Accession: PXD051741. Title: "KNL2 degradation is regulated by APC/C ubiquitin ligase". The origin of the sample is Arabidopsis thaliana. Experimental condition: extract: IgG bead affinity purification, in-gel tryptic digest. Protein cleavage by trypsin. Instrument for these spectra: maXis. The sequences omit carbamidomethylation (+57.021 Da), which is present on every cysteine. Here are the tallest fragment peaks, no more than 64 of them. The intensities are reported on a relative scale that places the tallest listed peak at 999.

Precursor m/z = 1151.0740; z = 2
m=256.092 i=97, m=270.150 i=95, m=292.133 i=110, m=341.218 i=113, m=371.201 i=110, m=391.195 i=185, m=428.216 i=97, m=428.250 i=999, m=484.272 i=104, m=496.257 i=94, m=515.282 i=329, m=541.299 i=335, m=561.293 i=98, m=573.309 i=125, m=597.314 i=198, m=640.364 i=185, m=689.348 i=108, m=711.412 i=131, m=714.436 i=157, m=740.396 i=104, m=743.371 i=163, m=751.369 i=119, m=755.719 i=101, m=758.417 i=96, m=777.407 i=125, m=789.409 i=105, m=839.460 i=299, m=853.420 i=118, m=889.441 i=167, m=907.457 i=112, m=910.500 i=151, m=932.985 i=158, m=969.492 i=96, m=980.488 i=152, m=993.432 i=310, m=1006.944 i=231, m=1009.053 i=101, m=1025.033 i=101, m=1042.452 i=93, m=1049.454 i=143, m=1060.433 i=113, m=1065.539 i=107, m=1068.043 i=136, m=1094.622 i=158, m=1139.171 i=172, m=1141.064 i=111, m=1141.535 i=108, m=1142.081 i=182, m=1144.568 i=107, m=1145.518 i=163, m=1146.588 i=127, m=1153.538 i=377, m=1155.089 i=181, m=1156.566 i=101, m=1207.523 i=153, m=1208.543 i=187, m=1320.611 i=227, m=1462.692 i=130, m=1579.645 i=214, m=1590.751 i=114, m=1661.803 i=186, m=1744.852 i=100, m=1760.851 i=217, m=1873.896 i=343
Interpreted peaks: [(428.250, "y(4)"), (993.432, "y(8)"), (1207.523, "y(10)"), (1320.611, "y(11)"), (1462.692, "y(13)"), (1590.751, "y(14)"), (1661.803, "y(15)"), (1760.851, "y(16)"), (428.216, "b(5)"), (541.299, "b(6)"), (640.364, "b(7)"), (711.412, "b(8)"), (839.460, "b(9)"), (910.500, "b(10)"), (1094.622, "b(12)"), (1744.852, "b(17)"), (1873.896, "b(18)"), (1142.081, "precursor-H2O++"), (341.218, "int. AGIV")]
Candidates:
  ALDAGIVAQAALDVFCEEPPSK [high, 99%]
PTMs: only the fixed ones
Molecular formula: C101H161N25O34S
Calculated monoisotopic mass: 2300.1358 Da
Intensity explained: 41%
Cleavages seen: 11 of 21
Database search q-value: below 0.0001